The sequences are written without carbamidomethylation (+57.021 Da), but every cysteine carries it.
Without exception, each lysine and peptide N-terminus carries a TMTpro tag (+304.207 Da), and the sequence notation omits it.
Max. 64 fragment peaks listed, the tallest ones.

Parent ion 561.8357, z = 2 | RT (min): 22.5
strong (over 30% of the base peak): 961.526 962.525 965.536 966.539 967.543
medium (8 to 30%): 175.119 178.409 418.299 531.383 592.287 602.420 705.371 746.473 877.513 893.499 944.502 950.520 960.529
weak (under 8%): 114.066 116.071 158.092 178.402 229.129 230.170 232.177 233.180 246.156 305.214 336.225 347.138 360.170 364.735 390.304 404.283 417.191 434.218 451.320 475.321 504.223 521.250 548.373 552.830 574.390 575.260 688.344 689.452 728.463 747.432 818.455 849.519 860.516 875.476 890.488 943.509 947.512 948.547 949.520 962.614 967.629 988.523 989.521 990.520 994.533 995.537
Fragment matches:
* 175.119 = y(1)+
* 246.156 = y(2)+
* 521.250 = y(5)+
* 592.287 = y(6)+
* 705.371 = y(7)+
* 418.299 = b(1)+
* 531.383 = b(2)+
* 602.420 = b(3)+
* 746.473 = b(5)+
* 877.513 = b(6)+
* 948.547 = b(7)+
* 158.092 = y(1)-NH3+
* 229.129 = y(2)-NH3+
* 360.170 = y(3)-NH3+
* 504.223 = y(5)-NH3+
* 575.260 = y(6)-NH3+
* 688.344 = y(7)-NH3+
* 728.463 = b(5)-H2O+
* 390.304 = a(1)+
* 849.519 = a(6)+
* 552.830 = p-H2O++
* 347.138 = internal-AGSM
* 305.214 = tag ion
Top candidate: LLAGSMAR (tentative) or LLGASMAR (speculative)
These differ by one swap of neighbours.

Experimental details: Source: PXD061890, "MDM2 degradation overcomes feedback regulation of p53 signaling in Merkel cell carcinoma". The origin of the sample is Homo sapiens. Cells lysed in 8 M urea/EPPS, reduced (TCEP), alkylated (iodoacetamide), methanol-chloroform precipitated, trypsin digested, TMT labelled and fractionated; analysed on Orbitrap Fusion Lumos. The sample was digested using trypsin. The instrument in this experiment was Orbitrap Fusion Lumos; ions were fragmented by HCD.